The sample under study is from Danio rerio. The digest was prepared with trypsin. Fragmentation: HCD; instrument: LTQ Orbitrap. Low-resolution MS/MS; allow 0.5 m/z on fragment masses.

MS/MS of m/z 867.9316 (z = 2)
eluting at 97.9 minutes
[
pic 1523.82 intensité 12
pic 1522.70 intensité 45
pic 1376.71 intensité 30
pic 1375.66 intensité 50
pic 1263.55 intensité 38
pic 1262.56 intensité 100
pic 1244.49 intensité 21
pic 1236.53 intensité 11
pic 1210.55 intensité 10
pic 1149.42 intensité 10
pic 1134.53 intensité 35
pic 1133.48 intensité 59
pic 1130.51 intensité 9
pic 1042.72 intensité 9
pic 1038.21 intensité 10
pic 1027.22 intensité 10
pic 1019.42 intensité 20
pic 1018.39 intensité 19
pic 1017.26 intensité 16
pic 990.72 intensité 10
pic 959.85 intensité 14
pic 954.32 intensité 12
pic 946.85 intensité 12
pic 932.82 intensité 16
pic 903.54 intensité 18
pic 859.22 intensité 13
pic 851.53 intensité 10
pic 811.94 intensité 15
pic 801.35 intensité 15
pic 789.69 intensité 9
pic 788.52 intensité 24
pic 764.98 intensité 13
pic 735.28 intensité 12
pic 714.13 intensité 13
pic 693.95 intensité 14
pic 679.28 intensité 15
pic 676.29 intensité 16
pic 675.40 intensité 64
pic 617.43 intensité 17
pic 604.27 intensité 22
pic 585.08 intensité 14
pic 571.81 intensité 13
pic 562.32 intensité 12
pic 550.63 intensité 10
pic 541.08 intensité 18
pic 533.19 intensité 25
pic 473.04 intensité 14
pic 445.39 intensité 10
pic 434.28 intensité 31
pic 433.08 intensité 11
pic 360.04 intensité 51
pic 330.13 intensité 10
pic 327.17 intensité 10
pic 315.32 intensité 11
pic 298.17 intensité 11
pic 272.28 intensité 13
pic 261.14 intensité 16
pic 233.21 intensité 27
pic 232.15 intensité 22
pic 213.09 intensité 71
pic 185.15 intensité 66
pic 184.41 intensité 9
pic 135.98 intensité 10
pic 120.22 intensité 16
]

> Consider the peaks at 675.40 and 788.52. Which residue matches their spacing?
The gap is 113.12, which matches leucine or isoleucine (L/I), residue mass 113.08.

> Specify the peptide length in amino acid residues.
Residues: 16.

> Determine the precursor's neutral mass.
1733.849 Da; that is (m/z − 1.00728) times 2.

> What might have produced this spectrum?
* VIFLEDDDIAAVSDGR - high

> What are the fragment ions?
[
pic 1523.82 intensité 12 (y14 iso1)
pic 1522.70 intensité 45 (y14)
pic 1376.71 intensité 30 (y13 iso1)
pic 1375.66 intensité 50 (y13)
pic 1263.55 intensité 38 (y12 iso1)
pic 1262.56 intensité 100 (y12)
pic 1244.49 intensité 21 (y12-18)
pic 1236.53 intensité 11 (n/a)
pic 1210.55 intensité 10 (n/a)
pic 1149.42 intensité 10 (n/a)
pic 1134.53 intensité 35 (y11 iso1)
pic 1133.48 intensité 59 (y11)
pic 1130.51 intensité 9 (n/a)
pic 1042.72 intensité 9 (n/a)
pic 1038.21 intensité 10 (n/a)
pic 1027.22 intensité 10 (n/a)
pic 1019.42 intensité 20 (n/a)
pic 1018.39 intensité 19 (y10)
pic 1017.26 intensité 16 (n/a)
pic 990.72 intensité 10 (n/a)
pic 959.85 intensité 14 (n/a)
pic 954.32 intensité 12 (n/a)
pic 946.85 intensité 12 (n/a)
pic 932.82 intensité 16 (n/a)
pic 903.54 intensité 18 (y9)
pic 859.22 intensité 13 (precursor-18^2)
pic 851.53 intensité 10 (n/a)
pic 811.94 intensité 15 (n/a)
pic 801.35 intensité 15 (n/a)
pic 789.69 intensité 9 (y8 iso1)
pic 788.52 intensité 24 (y8)
pic 764.98 intensité 13 (n/a)
pic 735.28 intensité 12 (n/a)
pic 714.13 intensité 13 (n/a)
pic 693.95 intensité 14 (n/a)
pic 679.28 intensité 15 (n/a)
pic 676.29 intensité 16 (y7 iso1)
pic 675.40 intensité 64 (y7)
pic 617.43 intensité 17 (n/a)
pic 604.27 intensité 22 (y6)
pic 585.08 intensité 14 (n/a)
pic 571.81 intensité 13 (n/a)
pic 562.32 intensité 12 (n/a)
pic 550.63 intensité 10 (n/a)
pic 541.08 intensité 18 (n/a)
pic 533.19 intensité 25 (y5)
pic 473.04 intensité 14 (n/a)
pic 445.39 intensité 10 (a4)
pic 434.28 intensité 31 (y4)
pic 433.08 intensité 11 (n/a)
pic 360.04 intensité 51 (b3)
pic 330.13 intensité 10 (y3-17)
pic 327.17 intensité 10 (n/a)
pic 315.32 intensité 11 (n/a)
pic 298.17 intensité 11 (n/a)
pic 272.28 intensité 13 (n/a)
pic 261.14 intensité 16 (n/a)
pic 233.21 intensité 27 (n/a)
pic 232.15 intensité 22 (y2)
pic 213.09 intensité 71 (b2)
pic 185.15 intensité 66 (a2)
pic 184.41 intensité 9 (n/a)
pic 135.98 intensité 10 (n/a)
pic 120.22 intensité 16 (imm. F)
]